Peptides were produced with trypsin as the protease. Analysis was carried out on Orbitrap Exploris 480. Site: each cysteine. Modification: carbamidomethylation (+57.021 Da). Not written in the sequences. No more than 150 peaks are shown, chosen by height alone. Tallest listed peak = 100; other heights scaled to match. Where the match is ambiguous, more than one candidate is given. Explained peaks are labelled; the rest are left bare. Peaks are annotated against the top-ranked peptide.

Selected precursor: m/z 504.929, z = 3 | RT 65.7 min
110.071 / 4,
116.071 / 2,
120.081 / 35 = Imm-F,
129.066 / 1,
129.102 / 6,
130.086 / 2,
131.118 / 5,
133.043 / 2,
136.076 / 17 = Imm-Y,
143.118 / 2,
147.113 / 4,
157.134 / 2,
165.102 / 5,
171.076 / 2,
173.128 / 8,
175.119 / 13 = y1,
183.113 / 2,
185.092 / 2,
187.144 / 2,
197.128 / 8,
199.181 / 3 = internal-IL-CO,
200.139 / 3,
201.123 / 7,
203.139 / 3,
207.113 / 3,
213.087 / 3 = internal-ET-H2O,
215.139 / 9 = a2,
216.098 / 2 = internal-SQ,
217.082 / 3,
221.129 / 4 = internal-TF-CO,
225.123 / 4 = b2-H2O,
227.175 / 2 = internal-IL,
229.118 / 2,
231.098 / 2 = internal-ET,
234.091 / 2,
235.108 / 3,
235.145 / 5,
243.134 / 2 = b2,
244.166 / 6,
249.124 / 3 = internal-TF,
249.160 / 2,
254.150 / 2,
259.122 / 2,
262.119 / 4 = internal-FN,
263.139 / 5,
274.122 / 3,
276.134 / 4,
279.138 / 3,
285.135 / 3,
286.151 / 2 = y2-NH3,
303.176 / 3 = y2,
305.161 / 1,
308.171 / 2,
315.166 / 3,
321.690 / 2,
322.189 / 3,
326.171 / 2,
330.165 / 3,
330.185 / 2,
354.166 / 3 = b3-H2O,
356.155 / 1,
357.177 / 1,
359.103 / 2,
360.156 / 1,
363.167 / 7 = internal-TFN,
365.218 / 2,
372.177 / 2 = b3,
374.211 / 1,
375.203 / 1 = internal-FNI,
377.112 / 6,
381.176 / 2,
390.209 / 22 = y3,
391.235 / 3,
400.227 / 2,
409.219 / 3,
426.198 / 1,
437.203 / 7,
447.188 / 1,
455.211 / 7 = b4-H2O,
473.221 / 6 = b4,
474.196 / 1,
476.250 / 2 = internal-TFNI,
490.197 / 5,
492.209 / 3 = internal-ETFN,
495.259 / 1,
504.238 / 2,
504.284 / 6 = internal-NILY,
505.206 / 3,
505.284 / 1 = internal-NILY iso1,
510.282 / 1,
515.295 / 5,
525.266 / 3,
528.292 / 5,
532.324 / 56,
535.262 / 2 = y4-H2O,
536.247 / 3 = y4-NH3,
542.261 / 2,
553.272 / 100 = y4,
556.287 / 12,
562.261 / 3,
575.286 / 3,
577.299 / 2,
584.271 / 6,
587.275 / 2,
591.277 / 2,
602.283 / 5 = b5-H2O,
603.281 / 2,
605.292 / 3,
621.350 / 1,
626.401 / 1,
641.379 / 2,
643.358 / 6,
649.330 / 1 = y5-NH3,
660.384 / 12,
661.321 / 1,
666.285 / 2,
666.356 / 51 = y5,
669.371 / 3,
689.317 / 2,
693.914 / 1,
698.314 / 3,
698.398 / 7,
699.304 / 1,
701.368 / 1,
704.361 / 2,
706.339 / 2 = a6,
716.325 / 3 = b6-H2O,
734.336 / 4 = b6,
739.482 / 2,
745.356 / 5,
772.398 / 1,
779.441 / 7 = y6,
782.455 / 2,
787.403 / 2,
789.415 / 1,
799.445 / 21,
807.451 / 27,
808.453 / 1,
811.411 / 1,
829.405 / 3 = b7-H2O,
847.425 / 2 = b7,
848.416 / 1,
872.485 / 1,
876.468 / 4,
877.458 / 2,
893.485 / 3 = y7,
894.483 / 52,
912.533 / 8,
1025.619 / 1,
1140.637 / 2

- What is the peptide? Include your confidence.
  ELETFNILYSQR
Match probability: 0.99